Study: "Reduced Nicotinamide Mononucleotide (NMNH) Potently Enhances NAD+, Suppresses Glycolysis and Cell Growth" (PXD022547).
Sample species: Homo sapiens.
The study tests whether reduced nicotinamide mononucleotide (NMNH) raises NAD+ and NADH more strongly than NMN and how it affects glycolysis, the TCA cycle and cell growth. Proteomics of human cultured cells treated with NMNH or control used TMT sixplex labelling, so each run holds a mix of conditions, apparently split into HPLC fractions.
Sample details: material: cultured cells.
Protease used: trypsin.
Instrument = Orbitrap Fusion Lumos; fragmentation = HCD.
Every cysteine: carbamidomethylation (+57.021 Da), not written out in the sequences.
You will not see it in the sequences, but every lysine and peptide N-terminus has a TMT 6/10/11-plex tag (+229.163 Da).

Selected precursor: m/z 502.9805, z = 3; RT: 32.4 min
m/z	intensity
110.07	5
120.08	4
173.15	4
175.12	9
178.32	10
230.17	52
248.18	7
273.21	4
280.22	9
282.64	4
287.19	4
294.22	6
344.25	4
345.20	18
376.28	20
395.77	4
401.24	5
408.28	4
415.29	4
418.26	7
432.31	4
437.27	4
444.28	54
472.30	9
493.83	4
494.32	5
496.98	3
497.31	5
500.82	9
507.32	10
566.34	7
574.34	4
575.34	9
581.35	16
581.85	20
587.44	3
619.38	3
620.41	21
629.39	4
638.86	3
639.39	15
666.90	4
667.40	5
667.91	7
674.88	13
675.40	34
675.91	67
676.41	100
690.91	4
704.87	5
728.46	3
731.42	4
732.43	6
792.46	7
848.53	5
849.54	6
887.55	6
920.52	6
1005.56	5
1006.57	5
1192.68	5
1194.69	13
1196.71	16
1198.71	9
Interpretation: KQGDLMK (confident)
Chemical formula: C58[13C]12H122N13[15N]3O17S | Error: -0.8 ppm | Matched intensity: 29% | Backbone bonds with an ion: 5 of 6 | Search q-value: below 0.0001 | Protein: Catenin alpha-1 (CTNNA1, P35221) | Species: Homo sapiens | Precursor neutral mass: 1505.920 Da | Residues the ladder does not order: G3-D4
Identified fragments: y1 +K (376.28); y2 +M (507.32); y3 +L (620.41); y5 +GD (792.46); y6 +Q (920.52); b1 +K (587.44); b1++ (294.22); b4 +QGD (887.55); b4++ (444.28); b5++ +L (500.82); b6++ +M (566.34); prec-H2O+++ (496.98); prec-NH3+++ (497.31); whole tag (230.17)